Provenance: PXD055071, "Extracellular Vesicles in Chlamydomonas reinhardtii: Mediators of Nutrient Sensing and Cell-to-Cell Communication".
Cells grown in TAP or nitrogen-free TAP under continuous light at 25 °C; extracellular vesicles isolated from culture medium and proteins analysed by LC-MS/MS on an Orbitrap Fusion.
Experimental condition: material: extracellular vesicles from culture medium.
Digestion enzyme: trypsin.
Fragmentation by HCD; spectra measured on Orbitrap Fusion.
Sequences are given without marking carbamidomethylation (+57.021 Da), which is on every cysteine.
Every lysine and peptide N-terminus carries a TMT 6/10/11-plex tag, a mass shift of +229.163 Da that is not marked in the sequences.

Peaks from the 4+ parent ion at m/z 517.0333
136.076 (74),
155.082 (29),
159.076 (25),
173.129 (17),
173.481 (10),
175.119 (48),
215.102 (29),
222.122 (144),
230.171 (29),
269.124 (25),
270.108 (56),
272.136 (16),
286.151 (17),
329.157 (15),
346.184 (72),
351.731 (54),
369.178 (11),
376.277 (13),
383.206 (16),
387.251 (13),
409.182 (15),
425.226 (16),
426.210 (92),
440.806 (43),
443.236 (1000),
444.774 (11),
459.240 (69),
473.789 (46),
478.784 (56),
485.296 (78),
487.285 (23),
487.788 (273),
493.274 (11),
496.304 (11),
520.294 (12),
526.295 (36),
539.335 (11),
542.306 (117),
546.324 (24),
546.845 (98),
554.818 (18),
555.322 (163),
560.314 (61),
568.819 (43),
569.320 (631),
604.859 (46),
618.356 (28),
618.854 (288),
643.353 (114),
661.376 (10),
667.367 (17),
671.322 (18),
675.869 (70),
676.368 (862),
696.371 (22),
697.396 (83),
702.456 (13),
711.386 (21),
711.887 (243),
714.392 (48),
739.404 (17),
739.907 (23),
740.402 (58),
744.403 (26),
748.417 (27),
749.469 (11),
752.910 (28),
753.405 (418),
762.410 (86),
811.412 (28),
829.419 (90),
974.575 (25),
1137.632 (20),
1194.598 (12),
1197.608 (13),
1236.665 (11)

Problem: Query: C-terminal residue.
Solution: Arginine, written R.

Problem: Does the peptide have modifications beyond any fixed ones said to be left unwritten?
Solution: No, none.

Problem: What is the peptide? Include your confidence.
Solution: KDAGGSYVDATVPGNR
Posterior probability: 0.99
Could also be: none close

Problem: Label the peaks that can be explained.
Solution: y4 (443.236), b9²⁺ (676.368), b7²⁺ (569.320), b11-H2O²⁺ (753.405), b8²⁺ (618.854), b6²⁺ (487.788), b10²⁺ (711.887), y4²⁺ (222.122), y5 (542.306), y6 (643.353), y4-NH3 (426.210), y8 (829.419), b11²⁺ (762.410), Imm-Y (136.076), y3 (346.184), b7-H2O²⁺ (560.314), b6-H2O²⁺ (478.784), b2²⁺ (351.731), y1 (175.119), y7 (714.392), int PG (155.082), int VD (215.102), whole tag (230.171), y8-H2O (811.412), b6 (974.575), int PGN (269.124), b7 (1137.632), b9-H2O²⁺ (667.367), y4-H2O (425.226), y2-NH3 (272.136), y3-NH3 (329.157), b2 (702.456), b3²⁺ (387.251)

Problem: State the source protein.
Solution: Pherophorin domain-containing protein (CHLRE_11g468359v5, A0A2K3D849), residues 629 to 644; the same sequence is also encoded elsewhere (other genes: 1).